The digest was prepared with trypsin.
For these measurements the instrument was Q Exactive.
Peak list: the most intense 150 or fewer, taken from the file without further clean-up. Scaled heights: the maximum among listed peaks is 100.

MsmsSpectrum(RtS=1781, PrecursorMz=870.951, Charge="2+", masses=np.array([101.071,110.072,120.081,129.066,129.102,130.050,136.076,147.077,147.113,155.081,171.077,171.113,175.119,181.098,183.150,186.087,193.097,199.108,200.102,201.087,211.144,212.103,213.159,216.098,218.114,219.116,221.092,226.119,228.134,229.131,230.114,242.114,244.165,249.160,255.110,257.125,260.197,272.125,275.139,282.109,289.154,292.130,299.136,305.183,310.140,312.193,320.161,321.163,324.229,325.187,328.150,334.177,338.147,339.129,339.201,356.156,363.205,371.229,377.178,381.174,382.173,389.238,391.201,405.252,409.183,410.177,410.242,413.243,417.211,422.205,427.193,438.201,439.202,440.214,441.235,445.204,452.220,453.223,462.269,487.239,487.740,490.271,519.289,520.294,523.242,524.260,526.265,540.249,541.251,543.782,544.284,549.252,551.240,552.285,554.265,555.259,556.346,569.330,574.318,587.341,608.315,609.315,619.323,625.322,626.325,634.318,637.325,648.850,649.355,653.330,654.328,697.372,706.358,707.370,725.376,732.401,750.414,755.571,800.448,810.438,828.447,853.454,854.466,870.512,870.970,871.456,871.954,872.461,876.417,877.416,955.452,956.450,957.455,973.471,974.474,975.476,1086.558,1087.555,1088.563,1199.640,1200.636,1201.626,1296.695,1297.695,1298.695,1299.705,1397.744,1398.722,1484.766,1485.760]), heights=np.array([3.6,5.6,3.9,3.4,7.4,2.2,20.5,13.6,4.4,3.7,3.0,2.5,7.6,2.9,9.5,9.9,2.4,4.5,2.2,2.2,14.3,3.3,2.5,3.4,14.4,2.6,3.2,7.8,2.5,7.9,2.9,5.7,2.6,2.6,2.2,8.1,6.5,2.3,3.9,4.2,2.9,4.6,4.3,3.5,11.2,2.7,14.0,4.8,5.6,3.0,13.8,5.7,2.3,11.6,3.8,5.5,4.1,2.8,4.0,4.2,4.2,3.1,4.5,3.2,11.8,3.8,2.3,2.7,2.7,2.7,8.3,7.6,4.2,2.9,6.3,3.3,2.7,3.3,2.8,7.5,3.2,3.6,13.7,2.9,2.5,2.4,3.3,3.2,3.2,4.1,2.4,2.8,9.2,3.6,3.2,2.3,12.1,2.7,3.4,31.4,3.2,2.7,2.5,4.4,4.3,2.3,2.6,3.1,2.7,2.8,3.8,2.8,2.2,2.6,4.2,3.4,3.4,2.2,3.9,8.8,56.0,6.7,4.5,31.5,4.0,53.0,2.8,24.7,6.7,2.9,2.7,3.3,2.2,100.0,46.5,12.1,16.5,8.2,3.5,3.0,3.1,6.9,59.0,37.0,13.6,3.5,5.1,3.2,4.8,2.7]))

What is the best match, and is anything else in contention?
GAGASTPILPGGQDSSLGR
Probability: 99%
Competing matches: none in contention

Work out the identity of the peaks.
101.071 → a2+
129.066 → b2+
175.119 → y1+
186.087 → b3+
200.102 → int(AGA)
212.103 → int(PGG)
216.098 → int(GAS)
229.131 → a4+
257.125 → b4+
312.193 → int(TPI)
324.229 → int(PIL)
325.187 → int(LPGG)
417.211 → a6+
427.193 → b6-H2O+
445.204 → b6+
487.239 → y10++
487.740 → y10++ isotope
519.289 → y5+
520.294 → y5+ isotope
543.782 → y11++
544.284 → y11++ isotope
634.318 → y6+
637.325 → b8-H2O+
648.850 → y13++
649.355 → y13++ isotope
750.414 → b9-H2O+
876.417 → y9+
877.416 → y9+ isotope
955.452 → y10-H2O+
956.450 → y10-NH3+
957.455 → y10-NH3+ isotope
973.471 → y10+
974.474 → y10+ isotope
975.476 → y10+ 2nd isotope
1086.558 → y11+
1087.555 → y11+ isotope
1088.563 → y11+ 2nd isotope
1199.640 → y12+
1200.636 → y12+ isotope
1296.695 → y13+
1297.695 → y13+ isotope
1298.695 → y13+ 2nd isotope
1299.705 → y13+ 3rd isotope
1397.744 → y14+
1484.766 → y15+
1485.760 → y15+ isotope

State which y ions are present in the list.
y1, y5, y6, y9, y10, y11, y12, y13, y14 and y15.

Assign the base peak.
m/z 973.471 = y10+; the last 10 residues (PGGQDSSLGR), charge 1+.